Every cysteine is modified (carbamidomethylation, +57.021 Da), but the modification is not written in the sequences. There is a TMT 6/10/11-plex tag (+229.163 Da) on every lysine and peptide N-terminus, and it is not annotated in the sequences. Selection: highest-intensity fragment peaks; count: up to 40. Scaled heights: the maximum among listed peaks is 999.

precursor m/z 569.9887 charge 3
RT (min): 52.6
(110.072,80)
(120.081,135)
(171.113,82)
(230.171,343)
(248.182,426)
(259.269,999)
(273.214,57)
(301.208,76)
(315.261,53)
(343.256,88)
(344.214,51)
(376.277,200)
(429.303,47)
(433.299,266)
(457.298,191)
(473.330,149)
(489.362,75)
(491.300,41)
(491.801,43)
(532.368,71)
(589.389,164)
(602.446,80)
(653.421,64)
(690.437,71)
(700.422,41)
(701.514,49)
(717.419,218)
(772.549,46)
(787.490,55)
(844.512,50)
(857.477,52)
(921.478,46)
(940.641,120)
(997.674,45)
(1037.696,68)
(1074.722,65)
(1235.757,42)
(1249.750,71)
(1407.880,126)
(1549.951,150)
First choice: NILM[Oxidation]M[Oxidation]GPTGVGK
P(correct): 99%
Mods: oxidation on M4 and oxidation on M5
Molecular formula: C68[13C]8H132N16[15N]2O21S2
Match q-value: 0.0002
Protein match: ATP-dependent protease ATPase subunit ClpY (clpY, P39778)
Neutral mass: 1706.944 Da
Order not shown by the fragments: L3-M4
Peak identities: cleaved tag (230.171) | b1 (344.214) | y1 (376.277) | a2 (429.303) | y2 (433.299) | b2 (457.298) | y3 (532.368) | y4 (589.389) | b4-64 (653.421) | y5 (690.437) | b4 (717.419) | y6 (787.490) | y7 (844.512) | b6-64 (857.477) | b6 (921.478)

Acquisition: Species: Bacillus subtilis PY79. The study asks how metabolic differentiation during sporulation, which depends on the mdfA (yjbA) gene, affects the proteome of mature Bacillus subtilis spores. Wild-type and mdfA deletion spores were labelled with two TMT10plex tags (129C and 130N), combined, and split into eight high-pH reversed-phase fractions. Sample details: strain: PY79; material: mature spores; extract: high pH reversed-phase peptide fraction; fraction: 8. Digestion of the proteins employed trypsin. Measurements were performed with Orbitrap Fusion as the instrument.